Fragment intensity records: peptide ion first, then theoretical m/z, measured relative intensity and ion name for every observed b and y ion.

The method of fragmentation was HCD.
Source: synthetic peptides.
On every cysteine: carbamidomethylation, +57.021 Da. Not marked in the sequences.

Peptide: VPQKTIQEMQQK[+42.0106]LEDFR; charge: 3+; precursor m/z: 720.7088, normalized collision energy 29
175.119, 1200 y1
197.128, 1400 b2
322.187, 9999 y2
398.240, 300 b7++
425.227, 1200 y6++
437.214, 2700 y3
453.282, 400 b4
462.761, 1100 b8++
489.256, 400 y7++
528.281, 1600 b9++
553.285, 400 y8++
554.330, 300 b5
566.257, 5400 y4
592.311, 900 b10++
618.806, 400 y9++
656.340, 1000 b11++
667.414, 500 b6
679.341, 9599 y5
741.393, 1600 b12++
795.472, 1600 b7
849.446, 8500 y6
918.470, 1600 y14++
924.515, 2099 b8
977.505, 8100 y7
982.499, 1600 y15++
1031.025, 2300 y16++
1055.555, 2099 b9
1105.564, 4899 y8
1183.614, 1100 b10
1236.604, 1000 y9
1311.673, 900 b11
1365.647, 800 y10

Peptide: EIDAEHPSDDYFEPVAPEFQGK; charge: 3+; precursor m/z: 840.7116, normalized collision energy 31
147.113, 500 y1
204.134, 600 y2
240.134, 200 y4++
243.134, 300 b2
332.193, 800 y3
353.182, 1200 y6++
388.701, 200 y7++
479.261, 1800 y4
486.761, 2600 y9++
558.241, 400 b5
608.304, 600 y5
695.299, 2199 b6
705.357, 9999 y6
706.348, 3300 y12++
776.394, 6401 y7
875.462, 1200 y8
879.384, 300 b8
972.515, 6699 y9
994.411, 300 b9
1101.557, 500 y10
1109.438, 2099 b10
1248.626, 200 y11
1272.501, 3200 b11
1419.570, 1000 b12
1548.613, 1999 b13

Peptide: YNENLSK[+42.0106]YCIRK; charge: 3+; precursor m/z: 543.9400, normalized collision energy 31
147.113, 700 y1
278.114, 2700 b2
288.668, 200 y4++
303.214, 1400 y2
370.200, 900 y5++
407.156, 400 b3
416.298, 1000 y3
455.252, 1700 y6++
498.768, 6801 y7++
555.310, 5097 y8++
576.329, 3401 y4
612.332, 6098 y9++
634.283, 400 b5
676.853, 9799 y10++
733.875, 9999 y11++
739.392, 7001 y5
909.497, 2800 y6
996.530, 6801 y7
1109.614, 1400 y8
1223.656, 800 y9

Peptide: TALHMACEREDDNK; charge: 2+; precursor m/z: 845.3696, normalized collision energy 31
147.113, 1053 y1
173.092, 2632 b2
261.156, 5790 y2
286.176, 526 b3
376.183, 2632 y3
423.235, 6840 b4
491.210, 1053 y4
554.276, 4211 b5
620.252, 526 y5
625.313, 1578 b6
634.256, 526 y10++
702.785, 9999 y11++
715.295, 2106 b12++
759.327, 5263 y12++
772.317, 2632 b13++
776.353, 1578 y6
794.846, 1578 y13++
905.396, 526 y7
1065.427, 3156 y8
1136.464, 7895 y9
1267.504, 8944 y10
1314.557, 1578 b11
1404.563, 2632 y11
1429.583, 3156 b12

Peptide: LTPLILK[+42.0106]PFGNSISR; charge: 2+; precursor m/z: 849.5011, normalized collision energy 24
215.139, 200 b2
262.151, 100 y2
312.192, 200 b3
425.276, 800 b4
524.283, 200 y9++
538.360, 1200 b5
633.331, 200 y6
637.367, 300 y11++
651.444, 800 b6
742.435, 9999 y13++
780.400, 200 y7
792.959, 300 y14++
821.549, 2300 b7
877.453, 8398 y8
1047.558, 2199 y9
1160.642, 2700 y10
1273.726, 900 y11
1386.810, 100 y12
1483.863, 400 y13

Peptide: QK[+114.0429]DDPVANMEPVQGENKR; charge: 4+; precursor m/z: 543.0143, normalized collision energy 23
175.119, 100 y1
349.659, 1000 b5++
399.193, 1200 b6++
434.547, 300 y11+++
434.712, 700 b7++
458.226, 600 y12+++
464.254, 3000 y8++
491.733, 600 b8++
523.600, 300 y14+++
528.775, 2099 y9++
557.253, 100 b9++
594.296, 2300 y10++
601.258, 600 b4
603.321, 200 y5
621.775, 100 b10++
651.317, 5200 y11++
686.836, 9999 y12++
698.310, 1300 b5
731.379, 200 y6
736.370, 300 y13++
797.379, 1100 b6
868.416, 500 b7
927.501, 700 y8
982.459, 200 b8

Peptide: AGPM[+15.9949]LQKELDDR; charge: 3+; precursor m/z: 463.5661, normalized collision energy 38
129.066, 1400 b2
175.119, 4499 y1
226.119, 400 b3
290.146, 9999 y2
324.153, 100 y5++
373.154, 400 b4
388.201, 500 y6++
405.173, 2600 y3
452.230, 200 y7++
486.238, 900 b5
508.772, 600 y8++
518.257, 3899 y4
582.290, 700 y9++
630.816, 300 y10++
647.299, 3999 y5
659.327, 200 y11++
775.394, 2800 y6
903.453, 1200 y7
1016.537, 1000 y8

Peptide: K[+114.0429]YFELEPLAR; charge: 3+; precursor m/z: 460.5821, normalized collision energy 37
136.074, 1300 Y immonium
175.119, 3601 y1
228.650, 2199 y4++
246.156, 1300 y2
359.240, 2400 y3
406.208, 700 b2
456.293, 9999 y4
553.277, 1200 b3
585.336, 700 y5
682.320, 1100 b4
698.420, 300 y6
795.404, 400 b5
827.462, 200 y7

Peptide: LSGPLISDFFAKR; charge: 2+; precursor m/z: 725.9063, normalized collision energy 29
175.119, 1100 y1
201.123, 500 b2
258.145, 100 b3
303.214, 400 y2
355.198, 900 b4
374.251, 200 y3
468.282, 1600 b5
492.269, 500 y8++
521.319, 100 y4
581.366, 800 b6
597.338, 3601 y10++
625.848, 6699 y11++
668.398, 1800 b7
669.364, 3601 y12++
783.425, 1300 b8
870.447, 9999 y7
983.531, 3899 y8
1077.562, 100 b10
1096.615, 1100 y9
1193.668, 700 y10
1250.689, 900 y11
1337.721, 400 y12

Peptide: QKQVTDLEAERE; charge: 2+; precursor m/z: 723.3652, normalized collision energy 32
257.161, 1000 b2
304.162, 900 y2
385.219, 1800 b3
433.204, 500 y3
484.288, 400 b4
504.241, 2099 y4
633.284, 1999 y5
649.839, 400 b11++
659.336, 1400 y11++
700.362, 100 b6
746.368, 4599 y6
861.395, 3601 y7
962.443, 9999 y8
1061.511, 7201 y9
1189.570, 8100 y10
1317.664, 100 y11